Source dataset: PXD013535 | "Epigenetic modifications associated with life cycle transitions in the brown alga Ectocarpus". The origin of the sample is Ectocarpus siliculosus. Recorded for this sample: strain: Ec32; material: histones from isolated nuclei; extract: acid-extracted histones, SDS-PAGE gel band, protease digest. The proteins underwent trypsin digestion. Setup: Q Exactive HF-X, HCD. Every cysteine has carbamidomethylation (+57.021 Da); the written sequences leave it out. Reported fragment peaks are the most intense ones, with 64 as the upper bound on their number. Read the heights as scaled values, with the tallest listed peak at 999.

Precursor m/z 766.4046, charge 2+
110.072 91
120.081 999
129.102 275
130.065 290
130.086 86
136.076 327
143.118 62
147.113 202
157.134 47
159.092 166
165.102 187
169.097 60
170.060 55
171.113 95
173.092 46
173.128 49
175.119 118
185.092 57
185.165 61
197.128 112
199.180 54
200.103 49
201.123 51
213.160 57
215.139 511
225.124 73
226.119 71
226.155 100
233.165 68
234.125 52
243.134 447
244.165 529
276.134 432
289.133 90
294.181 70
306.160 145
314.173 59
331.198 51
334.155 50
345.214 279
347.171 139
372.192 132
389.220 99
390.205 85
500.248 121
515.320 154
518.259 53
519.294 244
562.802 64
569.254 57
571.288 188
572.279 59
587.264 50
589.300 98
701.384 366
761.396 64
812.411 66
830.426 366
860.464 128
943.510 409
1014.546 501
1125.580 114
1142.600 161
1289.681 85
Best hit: ELFQALEGEGLTPK - 0.99
Modified residues: none
Formula: C69H110N16O23
Precursor mass error: +1.1 ppm
Share of listed intensity explained: 71%
Bonds covered: 10 of 13
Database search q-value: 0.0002
Protein: SOUL heme-binding protein (Esi_0003_0023, D7FVU1)
Neutral mass: 1530.795 Da
Fragment annotation: y1 at 147.113; y2 at 244.165; y3 at 345.214; y5 at 515.320; y7 at 701.384; y8 at 830.426; y9 at 943.510; y10 at 1014.546; y11 at 1142.600; y12 at 1289.681; b2 at 243.134; b3 at 390.205; b4 at 518.259; b5 at 589.300; y1-H2O at 129.102; y1-NH3 at 130.086; y2-H2O at 226.155; y8-H2O at 812.411; y11-NH3 at 1125.580; y11-H2O^2 at 562.802; b2-H2O at 225.124; b3-H2O at 372.192; b4-H2O at 500.248; b5-H2O at 571.288; a2 at 215.139; int. GL-CO at 143.118; int. GL at 171.113; int. QA at 200.103; int. FQ at 276.134; int. ALE at 314.173; int. FQA at 347.171; int. LFQ at 389.220; F immonium at 120.081